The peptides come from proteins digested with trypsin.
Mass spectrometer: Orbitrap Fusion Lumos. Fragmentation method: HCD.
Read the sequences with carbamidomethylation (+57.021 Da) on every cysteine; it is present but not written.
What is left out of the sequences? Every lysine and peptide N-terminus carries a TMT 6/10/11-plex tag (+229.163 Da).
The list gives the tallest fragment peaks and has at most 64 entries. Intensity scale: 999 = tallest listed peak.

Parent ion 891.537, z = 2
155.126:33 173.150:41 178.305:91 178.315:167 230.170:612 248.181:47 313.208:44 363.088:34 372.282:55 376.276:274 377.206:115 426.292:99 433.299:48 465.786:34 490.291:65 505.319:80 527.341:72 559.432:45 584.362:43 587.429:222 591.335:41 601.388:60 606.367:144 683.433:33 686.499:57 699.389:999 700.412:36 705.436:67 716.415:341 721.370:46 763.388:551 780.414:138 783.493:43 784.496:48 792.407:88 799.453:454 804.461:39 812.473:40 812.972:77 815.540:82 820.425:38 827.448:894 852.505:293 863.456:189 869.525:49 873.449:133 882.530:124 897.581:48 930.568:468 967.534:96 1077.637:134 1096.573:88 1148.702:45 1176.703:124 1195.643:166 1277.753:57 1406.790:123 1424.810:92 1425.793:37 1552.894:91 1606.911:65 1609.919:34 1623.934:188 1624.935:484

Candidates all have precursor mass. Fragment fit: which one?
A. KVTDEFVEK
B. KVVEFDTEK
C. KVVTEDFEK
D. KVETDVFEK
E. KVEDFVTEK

Final answer: E, KVEDFVTEK. Matched b and y ions stand at 8 for A, 10 for B, 8 for C, 10 for D and 17 for E.

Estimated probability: 0.99
Peaks accounted for:
cleaved tag	230.170
b4	930.568
y5	852.505
y1	376.276
b1	587.429
y8	1195.643
y3	606.367
b5	1077.637
prec-H2O(2+)	882.530
b6	1176.703
b8	1406.790
y6	967.534
y7	1096.573
b3	815.540
y2	505.319
y4	705.436
b7	1277.753
b2	686.499
a1	559.432
b4(2+)	465.786